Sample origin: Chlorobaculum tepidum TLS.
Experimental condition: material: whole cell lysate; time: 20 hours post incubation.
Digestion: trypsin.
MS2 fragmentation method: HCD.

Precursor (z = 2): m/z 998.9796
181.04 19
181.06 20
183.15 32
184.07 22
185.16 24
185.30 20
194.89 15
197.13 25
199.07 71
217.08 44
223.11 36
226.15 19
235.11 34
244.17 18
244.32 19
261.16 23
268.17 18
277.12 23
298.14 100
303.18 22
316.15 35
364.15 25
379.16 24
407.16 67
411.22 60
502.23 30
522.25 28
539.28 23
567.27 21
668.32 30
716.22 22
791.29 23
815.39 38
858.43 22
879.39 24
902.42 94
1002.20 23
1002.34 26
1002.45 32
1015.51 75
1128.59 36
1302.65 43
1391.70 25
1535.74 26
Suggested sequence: ESVFGSDFILSFEQYTK (confident, 99%)
Mods: none
Chemical formula: C93H133N19O30
Calculated monoisotopic mass: 1995.9466 Da
Precursor error: -1.0 ppm
Intensity explained: 57%
Bonds covered: 9 of 16
Observed mass: 1995.945 Da
Order not shown by the fragments: E1-S2, F4-F8, Y15-K17
Peak identities: 199.07 = b(2)-H2O | 217.08 = b(2) | 235.11 = internal SF | 261.16 = internal FI | 277.12 = internal FE | 298.14 = b(3)-H2O | 316.15 = b(3) | 364.15 = internal SFE | 407.16 = internal FGSD | 411.22 = y(3) | 502.23 = b(5)-H2O | 522.25 = y(4)-NH3 | 539.28 = y(4) | 668.32 = y(5) | 815.39 = y(6) | 902.42 = y(7) | 1015.51 = y(8) | 1128.59 = y(9)